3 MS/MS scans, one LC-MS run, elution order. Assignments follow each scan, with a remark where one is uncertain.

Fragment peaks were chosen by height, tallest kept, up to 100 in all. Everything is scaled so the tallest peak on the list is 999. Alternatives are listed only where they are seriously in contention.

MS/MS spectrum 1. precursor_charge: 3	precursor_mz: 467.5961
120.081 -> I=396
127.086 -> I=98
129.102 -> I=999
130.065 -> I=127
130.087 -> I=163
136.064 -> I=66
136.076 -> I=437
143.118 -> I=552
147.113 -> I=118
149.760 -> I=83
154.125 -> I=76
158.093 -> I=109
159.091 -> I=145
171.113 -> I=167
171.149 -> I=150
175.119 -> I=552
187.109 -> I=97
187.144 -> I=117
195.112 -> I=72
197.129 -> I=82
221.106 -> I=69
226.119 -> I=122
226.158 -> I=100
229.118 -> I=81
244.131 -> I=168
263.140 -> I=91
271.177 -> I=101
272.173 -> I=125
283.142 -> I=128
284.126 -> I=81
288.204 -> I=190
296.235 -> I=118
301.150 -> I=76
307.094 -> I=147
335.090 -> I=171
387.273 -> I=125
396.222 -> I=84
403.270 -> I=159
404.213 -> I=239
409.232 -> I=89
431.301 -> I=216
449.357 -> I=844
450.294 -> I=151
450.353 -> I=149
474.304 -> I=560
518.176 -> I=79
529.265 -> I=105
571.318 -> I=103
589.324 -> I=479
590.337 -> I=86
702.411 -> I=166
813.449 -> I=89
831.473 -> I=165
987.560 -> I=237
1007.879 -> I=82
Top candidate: unidentified

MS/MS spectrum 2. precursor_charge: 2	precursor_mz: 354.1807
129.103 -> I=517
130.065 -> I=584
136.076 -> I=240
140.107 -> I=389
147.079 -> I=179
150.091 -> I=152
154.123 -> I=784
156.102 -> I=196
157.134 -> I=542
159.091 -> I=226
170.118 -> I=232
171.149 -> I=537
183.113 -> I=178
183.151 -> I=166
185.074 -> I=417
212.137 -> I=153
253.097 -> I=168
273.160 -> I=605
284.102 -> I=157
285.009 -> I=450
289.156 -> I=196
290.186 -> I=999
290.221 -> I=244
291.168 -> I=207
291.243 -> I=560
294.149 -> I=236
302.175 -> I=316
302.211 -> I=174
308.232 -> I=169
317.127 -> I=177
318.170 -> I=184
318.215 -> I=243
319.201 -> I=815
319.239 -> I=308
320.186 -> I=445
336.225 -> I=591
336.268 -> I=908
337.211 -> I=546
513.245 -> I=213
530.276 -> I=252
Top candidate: unidentified

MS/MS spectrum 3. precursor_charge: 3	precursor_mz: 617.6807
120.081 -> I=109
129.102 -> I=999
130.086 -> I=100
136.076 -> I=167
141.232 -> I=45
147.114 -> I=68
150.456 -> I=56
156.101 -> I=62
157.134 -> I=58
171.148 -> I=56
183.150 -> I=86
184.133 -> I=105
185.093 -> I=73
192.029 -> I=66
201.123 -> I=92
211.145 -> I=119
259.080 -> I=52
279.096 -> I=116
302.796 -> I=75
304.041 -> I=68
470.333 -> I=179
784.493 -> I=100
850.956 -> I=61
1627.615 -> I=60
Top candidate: none found

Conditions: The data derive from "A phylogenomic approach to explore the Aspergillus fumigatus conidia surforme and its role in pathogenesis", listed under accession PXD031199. Experimental condition: material: conidial surface peptides (trypsin shaving); medium: potato dextrose agar. Enzyme: trypsin. Instrument: Q Exactive HF.